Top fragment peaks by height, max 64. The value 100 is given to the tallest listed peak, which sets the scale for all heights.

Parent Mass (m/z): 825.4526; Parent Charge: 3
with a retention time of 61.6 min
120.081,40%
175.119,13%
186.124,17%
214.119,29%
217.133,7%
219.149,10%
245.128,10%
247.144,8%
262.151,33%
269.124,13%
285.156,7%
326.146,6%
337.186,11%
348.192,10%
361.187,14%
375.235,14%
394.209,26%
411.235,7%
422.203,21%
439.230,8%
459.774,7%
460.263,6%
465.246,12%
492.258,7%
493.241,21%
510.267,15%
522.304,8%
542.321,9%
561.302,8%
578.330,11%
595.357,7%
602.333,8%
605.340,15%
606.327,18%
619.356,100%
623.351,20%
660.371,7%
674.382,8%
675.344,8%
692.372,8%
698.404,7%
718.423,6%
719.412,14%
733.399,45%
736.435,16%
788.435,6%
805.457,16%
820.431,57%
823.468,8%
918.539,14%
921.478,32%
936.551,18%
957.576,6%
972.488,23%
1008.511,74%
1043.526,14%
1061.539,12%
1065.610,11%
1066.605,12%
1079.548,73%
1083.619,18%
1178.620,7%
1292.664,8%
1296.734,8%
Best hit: GPNGLAILSLFVNVASTSNPFLSR
Certainty: confident, 99%
Modified residues: none
Molecular formula: C112H180N30O33
Monoisotopic mass: 2473.3329 Da
Mass error: +1.2 ppm
Explained intensity: 84%
Cleavages seen: 21 of 23
Source protein: Carbonic anhydrase-related protein 11 (CA11, O75493)
Protein positions: 177-200
Order not fixed by the main ion series: G1-N3
Peak labels: {"y1": 175.119, "y2": 262.151, "y3": 375.235, "y4": 522.304, "y5": 619.356, "y6": 733.399, "y7": 820.431, "y8": 921.478, "y9": 1008.511, "y10": 1079.548, "y11": 1178.620, "y12": 1292.664, "b3": 269.124, "b4": 326.146, "b5": 439.230, "b6": 510.267, "b7": 623.351, "b8": 736.435, "b9": 823.468, "b10": 936.551, "b11": 1083.619, "b13": 1296.734, "y2-17": 245.128, "y5-17": 602.333, "y10-18": 1061.539, "b5-17": 422.203, "b6-18": 492.258, "b6-17": 493.241, "b7-18": 605.340, "b7-17": 606.327, "b8-18": 718.423, "b8-17": 719.412, "b9-18": 805.457, "b10-18": 918.539, "b11-18": 1065.610, "a5": 411.235, "a7": 595.357, "VN-28 internal": 186.124, "VN internal": 214.119, "FV-28 internal": 219.149, "FV internal": 247.144, "NGL internal": 285.156, "SLF internal": 348.192, "FVN internal": 361.187, "immonium F": 120.081, "b11-18 isotope": 1066.605}

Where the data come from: Taxon: Homo sapiens. Cleavage enzyme: trypsin. The spectra were recorded with HCD fragmentation.